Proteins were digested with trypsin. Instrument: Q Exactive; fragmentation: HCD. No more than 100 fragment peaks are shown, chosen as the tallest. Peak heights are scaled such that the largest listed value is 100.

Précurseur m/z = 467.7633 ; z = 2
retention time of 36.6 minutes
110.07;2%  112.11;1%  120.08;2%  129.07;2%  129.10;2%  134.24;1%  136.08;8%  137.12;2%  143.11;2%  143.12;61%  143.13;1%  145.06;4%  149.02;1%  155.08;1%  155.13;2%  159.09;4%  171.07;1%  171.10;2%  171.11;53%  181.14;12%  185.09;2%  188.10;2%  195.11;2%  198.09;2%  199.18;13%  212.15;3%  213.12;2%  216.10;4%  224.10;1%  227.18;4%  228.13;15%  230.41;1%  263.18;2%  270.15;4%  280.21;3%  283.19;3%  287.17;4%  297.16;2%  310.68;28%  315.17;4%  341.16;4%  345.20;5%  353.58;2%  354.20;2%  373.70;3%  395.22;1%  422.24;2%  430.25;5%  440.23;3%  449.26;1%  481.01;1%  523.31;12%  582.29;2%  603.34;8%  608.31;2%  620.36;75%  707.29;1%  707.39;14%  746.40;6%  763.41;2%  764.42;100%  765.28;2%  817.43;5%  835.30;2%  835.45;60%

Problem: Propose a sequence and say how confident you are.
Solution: VAGSPGWVR(+6.02) (confident)

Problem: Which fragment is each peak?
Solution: 129.07: internal AG, 143.12: a2, 145.06: internal GS, 155.08: internal PG, 159.09: immonium W, 171.11: b2, 181.14: y1, 185.09: internal SP, 198.09: internal AGS-H2O, 216.10: internal AGS, 228.13: b3, 263.18: y2-NH3, 280.21: y2, 287.17: a4, 297.16: b4-H2O, 310.68: y5^2, 315.17: b4, 341.16: internal PGW, 345.20: y6-H2O^2, 354.20: y6^2, 373.70: y7-H2O^2, 440.23: internal PGWV, 449.26: y3-NH3, 523.31: y4, 603.34: y5-NH3, 620.36: y5, 707.39: y6, 746.40: y7-H2O, 764.42: y7, 835.45: y8